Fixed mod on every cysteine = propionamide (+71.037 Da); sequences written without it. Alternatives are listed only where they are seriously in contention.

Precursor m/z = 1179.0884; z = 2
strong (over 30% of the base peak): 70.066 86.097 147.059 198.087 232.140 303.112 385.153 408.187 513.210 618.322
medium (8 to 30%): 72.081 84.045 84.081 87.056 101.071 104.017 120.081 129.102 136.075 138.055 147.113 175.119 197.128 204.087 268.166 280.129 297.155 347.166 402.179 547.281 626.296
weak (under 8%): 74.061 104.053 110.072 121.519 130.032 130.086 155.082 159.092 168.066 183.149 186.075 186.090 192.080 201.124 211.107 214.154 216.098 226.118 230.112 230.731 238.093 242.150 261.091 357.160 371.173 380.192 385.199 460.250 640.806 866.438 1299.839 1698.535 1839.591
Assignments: y1 = 175.119, y2 = 232.140, y3 = 347.166, y4 = 460.250, y5 = 547.281, y6 = 618.322, y16^2 = 866.438, b2 = 211.107, b3 = 385.153, b4 = 513.210, b5 = 626.296, a1 = 84.045, a3 = 357.160, internal-PG = 155.082, internal-SI = 201.124, internal-QL-CO = 214.154, internal-QL = 242.150, internal-LPG = 268.166, internal-CQ = 303.112, internal-VCQ = 402.179, immonium P = 70.066, immonium V = 72.081, immonium L/I = 86.097, immonium Q = 101.071, immonium H = 110.072, immonium F = 120.081, immonium Y = 136.075
Likeliest peptide: [-17.0265]-QVCQLPGLFSYAQHIASIDGR
Reliability: almost certain, 99%
Runners-up: none close
Modified residues: cyclisation to pyroglutamate on the N-terminus
Precursor mass error: -0.5 ppm
Share of listed intensity explained: 62%
Bonds covered: 10 of 20
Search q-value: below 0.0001
Protein: Mitochondrial carrier homolog 2 (MTCH2, Q9Y6C9)
Species: Homo sapiens
Neutral mass: 2356.162 Da
Order not fixed by the main ion series: Q1-V2, P6-I15

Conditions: Material from Homo sapiens was analysed. Recorded for this sample: strain: SH-SY5Y; material: cell lysate tryptic digest (pooled, untreated cells); treatment: none (unconverted control digest); dose: none. The protease here was trypsin. Data were collected on Q Exactive.